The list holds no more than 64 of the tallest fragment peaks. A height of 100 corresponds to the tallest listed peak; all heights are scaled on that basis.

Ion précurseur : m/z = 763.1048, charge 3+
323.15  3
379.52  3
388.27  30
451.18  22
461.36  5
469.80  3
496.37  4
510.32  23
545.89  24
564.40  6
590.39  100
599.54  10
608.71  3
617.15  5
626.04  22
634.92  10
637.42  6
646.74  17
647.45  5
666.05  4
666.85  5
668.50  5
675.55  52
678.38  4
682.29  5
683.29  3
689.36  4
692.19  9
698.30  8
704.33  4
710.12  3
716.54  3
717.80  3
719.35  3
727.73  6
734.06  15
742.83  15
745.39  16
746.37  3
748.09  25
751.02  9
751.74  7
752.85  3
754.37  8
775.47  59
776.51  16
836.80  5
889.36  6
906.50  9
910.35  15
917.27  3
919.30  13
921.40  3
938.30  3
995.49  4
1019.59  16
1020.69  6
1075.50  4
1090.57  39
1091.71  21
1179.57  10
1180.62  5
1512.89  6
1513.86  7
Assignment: (+304.21)-IVEPYIAW(+15.99)GYPNLK(+304.21)
Assignment confidence: fairly high, 90%
Chemical formula: C98[13C]14H169N19[15N]4O27; Theoretical neutral mass: 2286.2909 Da; Mass error: +0.7 ppm; Matched intensity: 67%; Bond coverage: 9 of 13; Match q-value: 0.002; Protein's organism: Mus musculus; Precursor neutral mass: 2286.293 Da; Order taken from the database: I1-Y5
Ion assignments:
  451.18 y1+
  564.40 y2+
  678.38 y3+
  775.47 y4+
  388.27 y4++
  469.80 y5++
  995.49 y6+
  599.54 y7++
  634.92 y8++
  906.50 b5+
  1019.59 b6+
  510.32 b6++
  1090.57 b7+
  545.89 b7++
  646.74 b8++
  675.55 b9++
  1512.89 b10+
  919.30 b13++
  590.39 y7-H2O++
  748.09 b10-H2O++
  776.51 y4+ isotope
  1020.69 b6+ isotope
  1091.71 b7+ isotope
  1513.86 b10+ isotope

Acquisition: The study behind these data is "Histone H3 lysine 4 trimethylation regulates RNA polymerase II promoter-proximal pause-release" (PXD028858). Sampled organism(s): Mus musculus. The sample: strain: E14 embryonic stem cells, DPY30-mAID; material: cells; extract: immunoprecipitate; mixed conditions: vehicle (DMSO) 0 h and auxin 8 h; anti-RNA polymerase II and IgG control pull-downs. Proteolysis was carried out with trypsin. Spectra were acquired by CID fragmentation; the instrument was Orbitrap Fusion Lumos. Fragment masses are of low resolution, good to about 0.5 m/z.